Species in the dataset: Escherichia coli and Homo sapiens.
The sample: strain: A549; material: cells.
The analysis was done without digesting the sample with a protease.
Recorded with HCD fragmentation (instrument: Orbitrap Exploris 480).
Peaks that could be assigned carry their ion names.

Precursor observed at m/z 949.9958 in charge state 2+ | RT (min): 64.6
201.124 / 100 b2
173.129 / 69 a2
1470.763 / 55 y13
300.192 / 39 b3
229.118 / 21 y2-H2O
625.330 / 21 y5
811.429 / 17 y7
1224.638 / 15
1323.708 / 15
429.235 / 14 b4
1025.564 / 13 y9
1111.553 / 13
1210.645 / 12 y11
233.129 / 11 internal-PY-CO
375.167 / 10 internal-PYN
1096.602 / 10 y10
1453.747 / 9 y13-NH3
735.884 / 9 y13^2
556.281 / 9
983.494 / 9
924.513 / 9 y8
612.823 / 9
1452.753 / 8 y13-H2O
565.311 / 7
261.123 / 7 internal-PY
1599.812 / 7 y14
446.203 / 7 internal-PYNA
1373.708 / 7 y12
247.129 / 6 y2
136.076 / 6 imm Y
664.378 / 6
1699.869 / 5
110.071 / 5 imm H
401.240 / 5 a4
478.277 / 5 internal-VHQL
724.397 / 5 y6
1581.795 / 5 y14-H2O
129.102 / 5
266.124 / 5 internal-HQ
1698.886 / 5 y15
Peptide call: TVVEPYNATLSVHQLVE
Est. probability: 99%
Molecular formula: C85H135N21O28
Theoretical neutral mass: 1897.9785 Da
Mass error: -0.8 ppm
Share of listed intensity explained: 85%
Backbone bonds with an ion: 12 of 16
Neutral mass: 1897.977 Da
Stretches of unproven order: T1-V2, H13-L15, V16-E17